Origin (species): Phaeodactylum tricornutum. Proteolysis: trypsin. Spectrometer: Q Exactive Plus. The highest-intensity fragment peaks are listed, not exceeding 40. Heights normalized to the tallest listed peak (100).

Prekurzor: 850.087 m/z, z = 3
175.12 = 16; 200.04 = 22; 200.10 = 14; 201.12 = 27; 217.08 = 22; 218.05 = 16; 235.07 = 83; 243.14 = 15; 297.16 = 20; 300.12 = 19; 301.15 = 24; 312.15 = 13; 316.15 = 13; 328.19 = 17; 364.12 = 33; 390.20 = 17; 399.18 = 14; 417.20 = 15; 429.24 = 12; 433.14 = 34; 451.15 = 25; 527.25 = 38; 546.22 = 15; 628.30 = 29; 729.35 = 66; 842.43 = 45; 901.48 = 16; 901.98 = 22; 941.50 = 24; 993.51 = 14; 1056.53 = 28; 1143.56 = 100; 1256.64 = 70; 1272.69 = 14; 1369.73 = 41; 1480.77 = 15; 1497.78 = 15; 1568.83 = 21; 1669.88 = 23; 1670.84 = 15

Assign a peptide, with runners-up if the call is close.
#1 SM[Oxidation]ESISEVTAQLISDVITTHNEK: 99%

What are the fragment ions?
200.10 [AQ internal] | 201.12 [SI internal] | 217.08 [ES internal] | 235.07 [b2] | 300.12 [b3-CH4SO] | 301.15 [TAQ internal] | 316.15 [SEV internal] | 328.19 [DVI internal] | 364.12 [b3] | 390.20 [y3] | 417.20 [ESIS internal] | 433.14 [b4-H2O] | 451.15 [b4] | 527.25 [y4] | 546.22 [b5-H2O] | 628.30 [y5] | 729.35 [y6] | 842.43 [y7] | 941.50 [y8] | 1056.53 [y9] | 1143.56 [y10] | 1256.64 [y11] | 1369.73 [y12] | 1480.77 [y13-NH3] | 1497.78 [y13] | 1568.83 [y14] | 1669.88 [y15]

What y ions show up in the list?
y3, y4, y5, y6, y7, y8, y9, y10, y11, y12, y13, y14 and y15.

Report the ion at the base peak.
m/z 1143.56 is assigned as y10, that is, the last 10 residues (SDVITTHNEK), charge 1+.